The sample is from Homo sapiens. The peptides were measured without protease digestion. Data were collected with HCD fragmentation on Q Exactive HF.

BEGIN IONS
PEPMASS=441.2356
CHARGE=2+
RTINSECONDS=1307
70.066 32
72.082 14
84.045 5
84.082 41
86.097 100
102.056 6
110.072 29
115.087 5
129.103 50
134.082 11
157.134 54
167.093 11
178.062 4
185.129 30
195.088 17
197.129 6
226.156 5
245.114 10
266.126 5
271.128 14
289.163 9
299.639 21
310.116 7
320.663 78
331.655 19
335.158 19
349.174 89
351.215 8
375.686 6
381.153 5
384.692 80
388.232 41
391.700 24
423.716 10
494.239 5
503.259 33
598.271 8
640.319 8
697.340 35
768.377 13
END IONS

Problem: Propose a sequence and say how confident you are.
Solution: LAGHDNRV, 99%

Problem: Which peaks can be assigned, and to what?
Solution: 388.232: y3, 503.259: y4, 640.319: y5, 320.663: y5^2, 697.340: y6, 349.174: y6^2, 768.377: y7, 384.692: y7^2, 185.129: b2, 494.239: b5, 375.686: y7-18^2, 157.134: a2, 167.093: internal-GH-28, 195.088: internal-GH, 266.126: internal-AGH, 310.116: internal-GHD, 381.153: internal-AGHD, 72.082: imm V, 86.097: imm L/I, 110.072: imm H

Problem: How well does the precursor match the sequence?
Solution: A theoretical m/z of 441.2330 puts the error at +5.8 ppm.

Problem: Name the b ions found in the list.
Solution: b2 and b5.

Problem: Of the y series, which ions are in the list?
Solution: y3, y4, y5, y6 and y7.

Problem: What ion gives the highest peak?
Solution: Ion: imm L/I. m/z: 86.097. Corresponds to the immonium ion of leucine or isoleucine.